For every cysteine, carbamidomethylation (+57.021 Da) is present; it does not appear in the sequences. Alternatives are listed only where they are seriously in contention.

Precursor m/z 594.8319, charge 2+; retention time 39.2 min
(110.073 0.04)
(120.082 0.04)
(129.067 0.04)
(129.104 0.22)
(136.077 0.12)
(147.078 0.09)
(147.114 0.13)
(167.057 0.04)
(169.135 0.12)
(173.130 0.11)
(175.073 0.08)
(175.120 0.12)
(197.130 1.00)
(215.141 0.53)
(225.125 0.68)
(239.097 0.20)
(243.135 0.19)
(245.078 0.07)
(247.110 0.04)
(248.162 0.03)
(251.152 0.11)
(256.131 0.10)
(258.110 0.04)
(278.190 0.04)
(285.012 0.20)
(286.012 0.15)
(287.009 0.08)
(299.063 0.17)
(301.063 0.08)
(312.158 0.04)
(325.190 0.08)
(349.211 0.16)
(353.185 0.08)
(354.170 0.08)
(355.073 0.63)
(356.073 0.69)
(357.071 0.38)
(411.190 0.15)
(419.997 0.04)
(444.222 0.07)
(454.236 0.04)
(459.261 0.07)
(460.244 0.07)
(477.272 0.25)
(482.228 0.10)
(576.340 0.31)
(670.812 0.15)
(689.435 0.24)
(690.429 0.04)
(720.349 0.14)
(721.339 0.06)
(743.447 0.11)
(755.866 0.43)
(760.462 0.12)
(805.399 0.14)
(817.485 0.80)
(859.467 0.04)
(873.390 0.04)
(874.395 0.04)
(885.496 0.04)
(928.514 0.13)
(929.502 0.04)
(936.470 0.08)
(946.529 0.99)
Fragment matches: 147.114 is y1 +K | 248.162 is y2 +T | 349.211 is y3 +T | 477.272 is y4 +Q | 576.340 is y5 +V | 760.462 is y7 +AL | 817.485 is y8 +G | 946.529 is y9 +E | 243.135 is b2 +(ac)-SL | 129.104 is y1-18 | 459.261 is y4-18 | 460.244 is y4-17 | 928.514 is y9-18 | 929.502 is y9-17 | 225.125 is b2-18 | 354.170 is b3-18 | 411.190 is b4-18 | 482.228 is b5-18 | 215.141 is a2 | 129.067 is internal-GA | 258.110 is internal-EGA
Peptide: (ac)-SLEGALVQTTK
Confidence in the match: 99%
Modifications: acetylation on the N-terminus; Theoretical neutral mass: 1187.6398 Da; Error: +8.0 ppm; Cleavages seen: 8 of 10; Neutral mass: 1187.649 Da; Stretches of unproven order: S1-L2, A5-L6

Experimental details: The origin of the sample is Homo sapiens. Cleaved with trypsin. Dissociation method: HCD.